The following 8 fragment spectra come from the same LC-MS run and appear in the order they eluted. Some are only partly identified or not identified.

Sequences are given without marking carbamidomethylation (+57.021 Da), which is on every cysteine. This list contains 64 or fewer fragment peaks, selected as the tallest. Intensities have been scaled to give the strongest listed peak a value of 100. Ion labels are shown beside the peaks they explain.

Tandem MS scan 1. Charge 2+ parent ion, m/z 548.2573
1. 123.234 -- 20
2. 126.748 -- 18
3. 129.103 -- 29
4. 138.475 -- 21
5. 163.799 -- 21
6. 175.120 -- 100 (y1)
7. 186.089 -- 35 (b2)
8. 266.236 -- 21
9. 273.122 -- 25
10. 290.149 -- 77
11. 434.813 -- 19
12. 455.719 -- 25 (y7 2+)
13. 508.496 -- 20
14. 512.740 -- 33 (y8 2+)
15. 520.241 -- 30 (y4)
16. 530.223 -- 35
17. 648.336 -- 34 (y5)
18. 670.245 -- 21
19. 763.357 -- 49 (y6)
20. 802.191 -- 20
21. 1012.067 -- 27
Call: ANFDKESER, 95%
Modified residues: none; Matched intensity: 45%; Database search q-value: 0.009

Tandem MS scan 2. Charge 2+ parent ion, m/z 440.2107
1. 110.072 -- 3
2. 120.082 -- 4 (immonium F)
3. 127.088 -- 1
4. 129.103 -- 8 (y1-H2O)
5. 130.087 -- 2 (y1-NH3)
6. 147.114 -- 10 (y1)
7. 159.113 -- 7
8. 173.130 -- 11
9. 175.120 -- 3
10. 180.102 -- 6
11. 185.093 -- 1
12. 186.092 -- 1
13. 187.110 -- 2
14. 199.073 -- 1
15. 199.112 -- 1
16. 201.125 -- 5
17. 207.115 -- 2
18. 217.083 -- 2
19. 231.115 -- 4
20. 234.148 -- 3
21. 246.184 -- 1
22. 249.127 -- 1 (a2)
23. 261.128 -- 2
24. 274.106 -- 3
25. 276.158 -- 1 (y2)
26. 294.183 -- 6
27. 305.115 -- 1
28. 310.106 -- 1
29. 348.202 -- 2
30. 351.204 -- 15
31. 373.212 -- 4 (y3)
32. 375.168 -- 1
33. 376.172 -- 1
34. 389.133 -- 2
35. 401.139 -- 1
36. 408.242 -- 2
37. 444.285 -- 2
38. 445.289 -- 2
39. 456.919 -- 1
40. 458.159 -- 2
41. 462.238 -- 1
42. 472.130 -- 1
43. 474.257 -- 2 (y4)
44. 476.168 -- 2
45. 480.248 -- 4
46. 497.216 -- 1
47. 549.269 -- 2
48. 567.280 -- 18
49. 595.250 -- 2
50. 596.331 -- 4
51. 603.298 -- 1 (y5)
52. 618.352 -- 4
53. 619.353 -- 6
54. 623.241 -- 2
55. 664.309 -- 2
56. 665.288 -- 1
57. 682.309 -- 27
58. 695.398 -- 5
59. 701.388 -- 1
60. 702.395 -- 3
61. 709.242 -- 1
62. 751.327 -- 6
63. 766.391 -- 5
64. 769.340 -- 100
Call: EFETPEK, 80%

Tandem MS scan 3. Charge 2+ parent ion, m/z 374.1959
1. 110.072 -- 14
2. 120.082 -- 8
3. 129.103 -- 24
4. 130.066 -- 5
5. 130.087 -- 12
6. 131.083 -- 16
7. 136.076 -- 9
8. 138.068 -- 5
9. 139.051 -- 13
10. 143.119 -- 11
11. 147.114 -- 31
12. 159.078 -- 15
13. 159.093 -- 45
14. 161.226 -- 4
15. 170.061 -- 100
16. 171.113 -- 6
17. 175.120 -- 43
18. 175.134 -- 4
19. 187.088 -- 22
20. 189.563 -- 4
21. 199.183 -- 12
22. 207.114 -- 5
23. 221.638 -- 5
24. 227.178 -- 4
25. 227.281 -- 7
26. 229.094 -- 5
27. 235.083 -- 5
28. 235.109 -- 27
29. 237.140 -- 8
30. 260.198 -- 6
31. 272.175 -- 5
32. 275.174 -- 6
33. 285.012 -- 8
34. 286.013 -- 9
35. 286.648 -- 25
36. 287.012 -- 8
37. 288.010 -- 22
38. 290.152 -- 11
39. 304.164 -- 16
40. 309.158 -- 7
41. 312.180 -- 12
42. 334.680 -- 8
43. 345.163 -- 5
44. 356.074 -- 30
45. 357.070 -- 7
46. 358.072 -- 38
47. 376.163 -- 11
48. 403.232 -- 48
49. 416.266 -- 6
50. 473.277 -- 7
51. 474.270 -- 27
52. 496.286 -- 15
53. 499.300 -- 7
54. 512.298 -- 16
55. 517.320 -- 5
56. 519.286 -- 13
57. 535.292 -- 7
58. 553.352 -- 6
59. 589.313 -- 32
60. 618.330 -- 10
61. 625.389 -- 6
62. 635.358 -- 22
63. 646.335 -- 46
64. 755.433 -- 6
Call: unassigned

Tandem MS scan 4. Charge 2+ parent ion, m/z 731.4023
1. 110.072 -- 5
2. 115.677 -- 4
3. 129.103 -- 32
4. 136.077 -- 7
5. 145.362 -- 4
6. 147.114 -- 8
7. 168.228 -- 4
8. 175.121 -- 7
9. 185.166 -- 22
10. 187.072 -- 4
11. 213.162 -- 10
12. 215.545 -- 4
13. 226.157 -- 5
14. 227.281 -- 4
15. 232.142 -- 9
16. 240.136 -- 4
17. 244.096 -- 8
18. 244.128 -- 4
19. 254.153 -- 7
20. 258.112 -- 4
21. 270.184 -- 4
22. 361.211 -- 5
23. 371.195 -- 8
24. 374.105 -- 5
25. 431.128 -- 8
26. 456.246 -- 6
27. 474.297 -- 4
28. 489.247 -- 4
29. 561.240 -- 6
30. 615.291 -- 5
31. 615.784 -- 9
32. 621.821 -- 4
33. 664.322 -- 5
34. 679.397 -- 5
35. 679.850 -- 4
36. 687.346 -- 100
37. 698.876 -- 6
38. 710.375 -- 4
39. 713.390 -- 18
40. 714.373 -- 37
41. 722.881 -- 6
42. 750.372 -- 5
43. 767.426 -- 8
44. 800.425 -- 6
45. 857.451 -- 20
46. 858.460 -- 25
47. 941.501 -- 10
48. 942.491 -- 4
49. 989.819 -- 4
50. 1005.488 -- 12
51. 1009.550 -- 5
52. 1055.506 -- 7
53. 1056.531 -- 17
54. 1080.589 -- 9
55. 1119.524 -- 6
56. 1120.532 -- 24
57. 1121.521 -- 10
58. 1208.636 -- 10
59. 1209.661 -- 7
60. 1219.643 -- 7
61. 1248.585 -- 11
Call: no confident match

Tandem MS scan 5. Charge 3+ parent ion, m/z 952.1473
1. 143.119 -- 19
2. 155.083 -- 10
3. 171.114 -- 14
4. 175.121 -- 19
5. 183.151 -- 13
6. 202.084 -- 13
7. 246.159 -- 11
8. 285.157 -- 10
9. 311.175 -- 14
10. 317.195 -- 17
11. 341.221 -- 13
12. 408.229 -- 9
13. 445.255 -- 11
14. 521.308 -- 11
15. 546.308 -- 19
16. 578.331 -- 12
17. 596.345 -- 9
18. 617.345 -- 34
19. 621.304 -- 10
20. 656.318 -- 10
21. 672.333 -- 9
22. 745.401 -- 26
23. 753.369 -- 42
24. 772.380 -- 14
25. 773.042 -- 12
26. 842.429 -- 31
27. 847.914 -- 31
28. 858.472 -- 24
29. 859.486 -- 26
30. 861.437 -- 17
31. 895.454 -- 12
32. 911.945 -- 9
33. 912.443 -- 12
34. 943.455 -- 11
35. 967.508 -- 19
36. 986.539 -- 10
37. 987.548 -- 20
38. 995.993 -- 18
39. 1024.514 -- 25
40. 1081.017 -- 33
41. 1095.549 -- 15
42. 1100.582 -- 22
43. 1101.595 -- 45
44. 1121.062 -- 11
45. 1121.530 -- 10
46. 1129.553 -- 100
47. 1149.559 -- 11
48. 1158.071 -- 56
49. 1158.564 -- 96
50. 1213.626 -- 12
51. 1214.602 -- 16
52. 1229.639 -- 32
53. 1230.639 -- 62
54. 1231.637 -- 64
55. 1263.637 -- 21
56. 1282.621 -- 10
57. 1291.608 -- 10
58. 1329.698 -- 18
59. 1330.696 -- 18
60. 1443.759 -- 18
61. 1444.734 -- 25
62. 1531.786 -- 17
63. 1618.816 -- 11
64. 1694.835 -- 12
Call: unknown

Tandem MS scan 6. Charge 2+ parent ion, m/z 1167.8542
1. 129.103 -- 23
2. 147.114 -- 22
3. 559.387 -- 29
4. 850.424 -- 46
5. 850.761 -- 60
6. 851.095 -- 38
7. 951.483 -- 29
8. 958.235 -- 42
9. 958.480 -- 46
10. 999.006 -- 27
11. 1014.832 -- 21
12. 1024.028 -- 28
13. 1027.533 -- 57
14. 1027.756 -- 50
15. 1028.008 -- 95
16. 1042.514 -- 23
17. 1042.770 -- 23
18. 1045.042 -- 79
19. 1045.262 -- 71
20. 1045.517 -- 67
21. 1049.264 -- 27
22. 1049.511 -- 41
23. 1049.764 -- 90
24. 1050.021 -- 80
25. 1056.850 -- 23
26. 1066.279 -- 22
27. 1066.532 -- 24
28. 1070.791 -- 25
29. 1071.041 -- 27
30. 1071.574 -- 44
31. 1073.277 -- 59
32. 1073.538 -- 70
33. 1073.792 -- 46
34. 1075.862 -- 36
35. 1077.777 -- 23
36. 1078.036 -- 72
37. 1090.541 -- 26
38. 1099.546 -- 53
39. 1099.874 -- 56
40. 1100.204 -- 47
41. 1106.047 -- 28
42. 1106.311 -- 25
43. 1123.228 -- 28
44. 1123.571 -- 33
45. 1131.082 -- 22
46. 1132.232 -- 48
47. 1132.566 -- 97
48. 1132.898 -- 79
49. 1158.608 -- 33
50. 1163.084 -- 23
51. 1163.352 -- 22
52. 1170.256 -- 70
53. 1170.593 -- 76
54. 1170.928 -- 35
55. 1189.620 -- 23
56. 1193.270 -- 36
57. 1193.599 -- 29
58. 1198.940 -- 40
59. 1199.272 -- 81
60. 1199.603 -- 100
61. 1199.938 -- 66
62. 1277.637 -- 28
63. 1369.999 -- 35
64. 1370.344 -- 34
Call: no peptide assigned

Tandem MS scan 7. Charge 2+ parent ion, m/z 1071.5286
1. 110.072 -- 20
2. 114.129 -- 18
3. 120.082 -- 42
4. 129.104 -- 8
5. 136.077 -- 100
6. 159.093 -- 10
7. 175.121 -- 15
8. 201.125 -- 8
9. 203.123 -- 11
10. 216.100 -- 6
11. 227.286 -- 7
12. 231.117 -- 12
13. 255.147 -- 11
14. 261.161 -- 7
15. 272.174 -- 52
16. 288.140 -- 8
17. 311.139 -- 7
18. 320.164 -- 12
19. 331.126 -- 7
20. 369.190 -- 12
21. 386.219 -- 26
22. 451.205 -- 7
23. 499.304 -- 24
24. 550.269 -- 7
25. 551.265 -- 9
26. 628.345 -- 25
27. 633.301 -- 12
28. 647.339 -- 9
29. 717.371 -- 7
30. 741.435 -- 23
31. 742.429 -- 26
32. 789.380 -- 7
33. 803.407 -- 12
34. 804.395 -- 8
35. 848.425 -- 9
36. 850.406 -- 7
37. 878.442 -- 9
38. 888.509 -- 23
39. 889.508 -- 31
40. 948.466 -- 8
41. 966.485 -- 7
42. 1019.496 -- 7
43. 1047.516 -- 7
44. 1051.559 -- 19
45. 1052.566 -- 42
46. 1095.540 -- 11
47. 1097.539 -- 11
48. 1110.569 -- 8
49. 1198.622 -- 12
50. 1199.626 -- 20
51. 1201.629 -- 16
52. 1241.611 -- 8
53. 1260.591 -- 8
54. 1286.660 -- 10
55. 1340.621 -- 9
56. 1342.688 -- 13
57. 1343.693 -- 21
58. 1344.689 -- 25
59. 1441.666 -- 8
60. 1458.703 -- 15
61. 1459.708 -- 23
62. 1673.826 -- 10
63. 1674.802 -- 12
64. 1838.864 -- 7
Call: no peptide assigned

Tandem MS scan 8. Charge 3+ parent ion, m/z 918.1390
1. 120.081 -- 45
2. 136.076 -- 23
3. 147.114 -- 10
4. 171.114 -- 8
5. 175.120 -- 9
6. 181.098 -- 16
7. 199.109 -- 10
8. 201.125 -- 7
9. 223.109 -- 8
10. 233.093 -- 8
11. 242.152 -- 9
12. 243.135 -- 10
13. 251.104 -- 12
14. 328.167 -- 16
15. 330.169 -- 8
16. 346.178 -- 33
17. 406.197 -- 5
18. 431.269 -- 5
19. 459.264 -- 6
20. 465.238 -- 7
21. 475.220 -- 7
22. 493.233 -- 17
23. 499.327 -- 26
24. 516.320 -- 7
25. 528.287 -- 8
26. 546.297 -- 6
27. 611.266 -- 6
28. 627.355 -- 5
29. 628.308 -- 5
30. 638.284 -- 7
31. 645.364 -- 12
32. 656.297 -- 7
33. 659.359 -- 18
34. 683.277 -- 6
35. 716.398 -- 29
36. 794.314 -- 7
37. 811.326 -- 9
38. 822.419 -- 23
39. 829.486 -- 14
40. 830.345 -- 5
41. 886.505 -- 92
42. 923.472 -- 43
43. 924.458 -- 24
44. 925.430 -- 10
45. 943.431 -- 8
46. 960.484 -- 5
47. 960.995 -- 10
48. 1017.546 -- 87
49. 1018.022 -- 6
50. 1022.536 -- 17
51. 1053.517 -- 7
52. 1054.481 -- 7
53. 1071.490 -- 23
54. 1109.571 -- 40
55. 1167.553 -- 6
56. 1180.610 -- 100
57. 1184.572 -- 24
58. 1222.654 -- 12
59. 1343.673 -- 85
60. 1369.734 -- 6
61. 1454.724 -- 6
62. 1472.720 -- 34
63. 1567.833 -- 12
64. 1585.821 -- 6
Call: no peptide assigned

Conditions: The material is from Homo sapiens. Protein cleavage by trypsin. MS2 spectra: HCD, acquired on Q Exactive.